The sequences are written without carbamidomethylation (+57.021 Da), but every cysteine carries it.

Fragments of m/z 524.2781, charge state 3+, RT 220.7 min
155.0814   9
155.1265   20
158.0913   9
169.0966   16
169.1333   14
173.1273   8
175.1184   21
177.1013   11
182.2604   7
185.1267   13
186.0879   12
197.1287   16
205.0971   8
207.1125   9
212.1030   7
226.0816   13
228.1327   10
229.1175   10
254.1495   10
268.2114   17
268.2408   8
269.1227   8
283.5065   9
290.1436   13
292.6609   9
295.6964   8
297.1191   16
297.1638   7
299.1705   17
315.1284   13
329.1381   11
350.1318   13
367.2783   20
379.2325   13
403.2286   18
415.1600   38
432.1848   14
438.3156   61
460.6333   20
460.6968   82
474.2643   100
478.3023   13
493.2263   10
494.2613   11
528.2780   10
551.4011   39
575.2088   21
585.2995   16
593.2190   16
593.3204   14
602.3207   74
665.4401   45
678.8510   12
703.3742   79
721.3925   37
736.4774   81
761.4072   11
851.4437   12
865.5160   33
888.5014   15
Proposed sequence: VPPAIN(deam)QFTQALDR
Certainty: 75%
Other contenders: VPPAINQ(deam)FTQALDR (20%)
Same sequence; the site is what is uncertain.
Neutral mass: 1569.812 Da
Matched peaks, assuming the first: {"y(4)": 474.2643, "y(6)": 703.3742, "y(5)": 602.3207, "b(7)": 721.3925, "y(1)": 175.1184, "y(3)": 403.2286, "y(5)-NH3": 585.2995, "b(2)": 197.1287, "a(2)": 169.1333, "b(6)": 593.3204, "y(2)": 290.1436, "int(PPAI)": 379.2325, "b(5)": 478.3023, "y(12)-H2O 2+": 678.8510, "b(8)-NH3": 851.4437, "int(PPAIN(deam))": 494.2613, "y(5)-H2O 2+": 292.6609, "y(1)-NH3": 158.0913}

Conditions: The sample was obtained from Homo sapiens. Sample conditions: strain: U2OS; material: whole cell lysate; method: SILAC (light vs heavy arginine), Q Exactive Top10 DDA. Protease used: trypsin. Fragmentation | HCD.